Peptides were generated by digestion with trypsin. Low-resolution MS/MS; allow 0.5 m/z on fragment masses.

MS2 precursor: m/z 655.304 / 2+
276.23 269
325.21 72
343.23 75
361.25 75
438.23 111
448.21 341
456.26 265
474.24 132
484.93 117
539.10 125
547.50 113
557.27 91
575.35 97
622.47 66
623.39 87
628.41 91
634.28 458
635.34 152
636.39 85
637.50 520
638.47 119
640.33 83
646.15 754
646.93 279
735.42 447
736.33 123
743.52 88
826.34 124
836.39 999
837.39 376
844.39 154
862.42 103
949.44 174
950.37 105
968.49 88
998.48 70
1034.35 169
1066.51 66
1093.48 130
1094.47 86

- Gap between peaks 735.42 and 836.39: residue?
  Taking the difference yields 100.97, in agreement with threonine (T), residue mass 101.05.

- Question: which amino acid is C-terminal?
  Arginine, written R.

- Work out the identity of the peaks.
  276.23 y2+ +TR
448.21 y4+ +GD
634.28 y5+ +W
735.42 y6+ +T
836.39 y7+ +T
949.44 y8+ +I
1093.48 y10+ +GS
547.50 y10++
361.25 b4+
474.24 b5+ +I
575.35 b6+ +T
862.42 b8+ +TW
1034.35 b10+ +GD
343.23 b4-H2O+
456.26 b5-H2O+
557.27 b6-H2O+
844.39 b8-H2O+
646.15 precursor-H2O++
635.34 y5+ iso1
736.33 y6+ iso1
837.39 y7+ iso1
950.37 y8+ iso1
1094.47 y10+ iso1

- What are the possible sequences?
  1. TDGSITTWGDTR, secure

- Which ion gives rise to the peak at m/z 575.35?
  m/z 575.35 is identified as b6+, representing the first 6 residues (TDGSIT), charge 1+.